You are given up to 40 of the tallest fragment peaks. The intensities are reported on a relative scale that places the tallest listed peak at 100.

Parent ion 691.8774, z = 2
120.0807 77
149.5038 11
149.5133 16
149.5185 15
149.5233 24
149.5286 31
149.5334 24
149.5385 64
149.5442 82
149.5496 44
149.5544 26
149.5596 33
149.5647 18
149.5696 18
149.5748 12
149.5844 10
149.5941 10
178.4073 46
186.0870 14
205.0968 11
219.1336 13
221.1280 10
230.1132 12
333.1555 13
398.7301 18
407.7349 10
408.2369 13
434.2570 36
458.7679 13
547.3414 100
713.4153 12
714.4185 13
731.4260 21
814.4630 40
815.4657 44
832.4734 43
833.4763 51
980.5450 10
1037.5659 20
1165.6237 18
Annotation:
m/z 219.1336: y_2 +LS
m/z 434.2570: b_1 +[+304.2071]-E
m/z 547.3414: b_2 +L
m/z 731.4260: b_4 +PS
m/z 832.4734: b_5 +T
m/z 713.4153: b_4-H2O
m/z 814.4630: b_5-H2O
m/z 333.1555: int. FGQ
m/z 120.0807: immonium F
Sequence: [+304.2071]-ELPSTFGQLS
Confidence in the match: 99%
Precursor mass error: -0.8 ppm
Share of listed intensity explained: 32%
Taxon: Homo sapiens
Neutral mass: 1381.740 Da
Peptide ends: one end was not made by the enzyme

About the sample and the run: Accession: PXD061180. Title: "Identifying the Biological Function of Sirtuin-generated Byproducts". Sample species: Homo sapiens. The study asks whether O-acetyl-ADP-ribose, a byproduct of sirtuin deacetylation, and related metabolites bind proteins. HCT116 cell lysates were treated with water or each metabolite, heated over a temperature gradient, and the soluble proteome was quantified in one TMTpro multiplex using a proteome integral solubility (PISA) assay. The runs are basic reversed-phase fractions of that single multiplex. Sample details: strain: HCT116; material: cell lysate; extract: soluble fraction after 48-58 °C heat gradient; multiplexed treatments: water control, O-acetyl-ADP-ribose, ADP-ribose, nicotinamide, NAD, AMP (1 mM each). The digesting enzyme was trypsin. Acquired on Orbitrap Fusion Lumos with HCD.